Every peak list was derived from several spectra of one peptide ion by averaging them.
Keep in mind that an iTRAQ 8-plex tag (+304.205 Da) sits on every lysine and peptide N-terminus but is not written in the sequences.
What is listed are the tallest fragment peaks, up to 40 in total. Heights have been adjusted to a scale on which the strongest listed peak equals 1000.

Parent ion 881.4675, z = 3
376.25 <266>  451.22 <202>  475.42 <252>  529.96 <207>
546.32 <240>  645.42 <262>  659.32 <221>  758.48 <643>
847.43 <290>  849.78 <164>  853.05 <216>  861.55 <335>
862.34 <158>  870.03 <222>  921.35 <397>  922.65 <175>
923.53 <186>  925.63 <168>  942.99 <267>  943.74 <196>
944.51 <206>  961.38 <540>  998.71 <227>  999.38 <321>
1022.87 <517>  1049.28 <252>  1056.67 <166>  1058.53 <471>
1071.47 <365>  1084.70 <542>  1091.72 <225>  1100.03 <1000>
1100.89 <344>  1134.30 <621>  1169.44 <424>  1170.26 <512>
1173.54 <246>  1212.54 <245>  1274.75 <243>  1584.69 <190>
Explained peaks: 645.42: y6, 921.35: y8 +YL, 1058.53: y9 +H, 529.96: y9^2, 1173.54: y10 +D, 1274.75: y11 +T, 849.78: y14^2 +FNY, 1049.28: y18^2, 1084.70: y19^2 +A, 1134.30: y20^2 +V, 376.25: b1 +A, 475.42: b2 +V, 546.32: b3 +A, 659.32: b4 +L, 944.51: b7 +VDA, 1091.72: b8 +F, 1584.69: b12, 861.55: b13^2 +H, 999.38: b15^2 +YL, 1056.67: b16^2 +N, 1100.03: b17^2 +S, 758.48: y7 or b5, 942.99: b14^2 or y16^2
Call: AVALVDAFNYTDHYLNSVLGR
Estimated probability: 0.99
Modified residues: only the fixed ones
Calculated monoisotopic mass: 2641.3807 Da
Bond coverage: 13 of 20
From protein: Peroxisomal acyl-coenzyme A oxidase 1 (ACX1, O65202)
Stretches of unproven order: V5-A7, N9-Y10, Y14-L15, V18-R21

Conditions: Material from Arabidopsis thaliana was analysed. These are CID spectra. Low-resolution MS/MS; allow 0.5 m/z on fragment masses.